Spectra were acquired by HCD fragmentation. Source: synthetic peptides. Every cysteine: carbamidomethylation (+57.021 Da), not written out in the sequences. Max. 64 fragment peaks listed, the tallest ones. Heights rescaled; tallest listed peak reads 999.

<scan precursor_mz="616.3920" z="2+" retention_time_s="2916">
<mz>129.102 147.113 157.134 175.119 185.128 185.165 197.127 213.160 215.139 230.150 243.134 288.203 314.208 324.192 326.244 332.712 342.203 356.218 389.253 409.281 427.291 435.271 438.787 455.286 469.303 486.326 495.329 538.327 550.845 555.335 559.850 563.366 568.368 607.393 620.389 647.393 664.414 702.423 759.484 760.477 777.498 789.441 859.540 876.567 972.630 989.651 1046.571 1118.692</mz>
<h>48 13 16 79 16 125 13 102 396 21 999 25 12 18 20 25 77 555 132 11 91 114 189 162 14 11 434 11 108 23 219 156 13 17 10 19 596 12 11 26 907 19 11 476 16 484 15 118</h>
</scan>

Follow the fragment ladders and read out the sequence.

A precursor at m/z 616.3920 with charge 2+ means a neutral mass of 1230.769 Da.

y ladder (C-terminus first), start = water + proton (19.018):
y1 175.119: +156.101 = R
y2 288.203: +113.084 = L/I
y3 435.271: +147.068 = F
y4 563.366: +128.095 = K
y5 664.414: +101.048 = T
y6 777.498: +113.084 = L/I
y7 876.567: +99.069 = V
y8 989.651: +113.084 = L/I
y9 1118.692: +129.041 = E
Last y ion to whole peptide (MH+): 113.08 = L/I

b series | from N-terminus | start H+ (1.007):
b2 243.134: +242.127 = a mass that would fit E + L/I, or K + N
b3 356.218: +113.084 = L/I
b4 455.286: +99.068 = V
b5 568.368: +113.082 = L/I

The match is IELVITKFLR (calculated mass 1230.770 Da). The masses do not tell L from I, so that choice is not read from the ladders.

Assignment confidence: 0.99
Fragment ions: 243.134 is b2; 777.498 is y6; 664.414 is y5; 356.218 is b3; 989.651 is y8; 876.567 is y7; 495.329 is y8^2+; 215.139 is a2; 559.850 is y9^2+; 438.787 is y7^2+; 455.286 is b4; 563.366 is y4; 389.253 is y6^2+; 185.165 is int. LV-CO; 1118.692 is y9; 435.271 is y3; 550.845 is y9-H2O^2+; 213.160 is int. LV; 427.291 is a4; 175.119 is y1; 342.203 is int. ELV; 760.477 is y6-NH3; 288.203 is y2; 332.712 is y5^2+; 230.150 is int. TK; 326.244 is int. LVI; 647.393 is y5-NH3; 324.192 is int. ELV-H2O; 607.393 is p-H2O^2+; 972.630 is y8-NH3; 568.368 is b5; 314.208 is int. VIT; 859.540 is y7-NH3; 486.326 is y8-H2O^2+; 759.484 is y6-H2O